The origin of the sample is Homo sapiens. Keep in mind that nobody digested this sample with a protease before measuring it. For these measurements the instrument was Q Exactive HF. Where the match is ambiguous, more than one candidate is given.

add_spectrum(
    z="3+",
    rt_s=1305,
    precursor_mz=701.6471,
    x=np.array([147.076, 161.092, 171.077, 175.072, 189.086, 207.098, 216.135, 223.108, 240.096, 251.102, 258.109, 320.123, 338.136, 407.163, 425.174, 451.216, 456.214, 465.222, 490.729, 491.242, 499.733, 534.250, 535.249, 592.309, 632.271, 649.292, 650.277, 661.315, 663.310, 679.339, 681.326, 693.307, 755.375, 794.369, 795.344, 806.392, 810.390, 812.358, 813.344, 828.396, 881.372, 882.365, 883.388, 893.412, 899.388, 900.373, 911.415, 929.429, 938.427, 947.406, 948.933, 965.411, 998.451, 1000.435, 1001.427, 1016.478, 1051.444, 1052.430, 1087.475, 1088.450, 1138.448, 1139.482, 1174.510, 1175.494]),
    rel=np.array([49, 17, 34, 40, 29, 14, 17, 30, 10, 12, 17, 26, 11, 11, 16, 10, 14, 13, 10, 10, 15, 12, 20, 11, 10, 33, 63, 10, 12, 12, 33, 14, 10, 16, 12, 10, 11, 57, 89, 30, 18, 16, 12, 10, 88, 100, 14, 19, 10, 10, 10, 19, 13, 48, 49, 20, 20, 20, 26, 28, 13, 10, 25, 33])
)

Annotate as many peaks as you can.
ion	m/z
y2	207.098
y5	535.249
y6	649.292
y7	812.358
y8	899.388
y9	1000.435
y10	1087.475
y11	1174.510
y16²⁺	883.388
b2	175.072
b3	338.136
b4	425.174
b6	681.326
b7	828.396
b8	929.429
b8²⁺	465.222
b9	1016.478
b17²⁺	948.933
y2-H2O	189.086
y6-NH3	632.271
y7-NH3	795.344
y8-H2O	881.372
y8-NH3	882.365
b3-H2O	320.123
b4-H2O	407.163
b6-H2O	663.310
b7-H2O	810.390
b8-H2O	911.415
b8-H2O²⁺	456.214
b9-H2O	998.451
b9-H2O²⁺	499.733
a2	147.076
int(SK)	216.135
int(SY-CO)	223.108
int(SY)	251.102
int(YNRG)	491.242
y9 iso1	1001.427
y11 iso1	1175.494

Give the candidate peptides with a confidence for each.
SSYSKQFTSSTSYNRGDST [high]